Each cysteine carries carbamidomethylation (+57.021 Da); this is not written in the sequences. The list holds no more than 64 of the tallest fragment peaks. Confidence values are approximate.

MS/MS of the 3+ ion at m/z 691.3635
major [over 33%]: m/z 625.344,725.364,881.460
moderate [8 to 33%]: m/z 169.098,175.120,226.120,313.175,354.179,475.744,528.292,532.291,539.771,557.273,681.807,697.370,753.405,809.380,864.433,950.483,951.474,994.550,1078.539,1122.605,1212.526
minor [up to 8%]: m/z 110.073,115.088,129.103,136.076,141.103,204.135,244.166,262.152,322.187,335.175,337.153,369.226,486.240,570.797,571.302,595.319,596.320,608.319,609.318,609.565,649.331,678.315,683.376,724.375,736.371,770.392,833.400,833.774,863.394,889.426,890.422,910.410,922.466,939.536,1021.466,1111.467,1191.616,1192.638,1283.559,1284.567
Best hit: PPQYAPAPQQLQQPPQQR
How sure: confident, 98%
Modified residues: none | Molecular formula: C92H142N28O27 | Calculated monoisotopic mass: 2071.0599 Da | Precursor mass error: +4.2 ppm | Matched intensity: 62% | Bonds covered: 10 of 17 | Protein: GRB2-related adapter protein 2 (GRAP2, O75791) | Protein positions: 204-221 | Precursor neutral mass: 2071.069 Da
Fragment annotation: 625.344 (y5+), 725.364 (b7+), 881.460 (y7+), 226.120 (int PQ), 354.179 (int PQQ), 753.405 (y6+), 313.175 (y5++), 557.273 (b5+), 1078.539 (b10+), 528.292 (y4+), 950.483 (b9+), 169.098 (int AP), 994.550 (y8+), 175.120 (y1+), 1122.605 (y9+), 864.433 (y7-NH3+), 697.370 (a7+), 736.371 (y6-NH3+), 1191.616 (b11+), 608.319 (y5-NH3+), 486.240 (b4+), 595.319 (int PQQLQ), 136.076 (immonium Y), 141.103 (int AP-CO)

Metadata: organism=Homo sapiens. These are HCD spectra.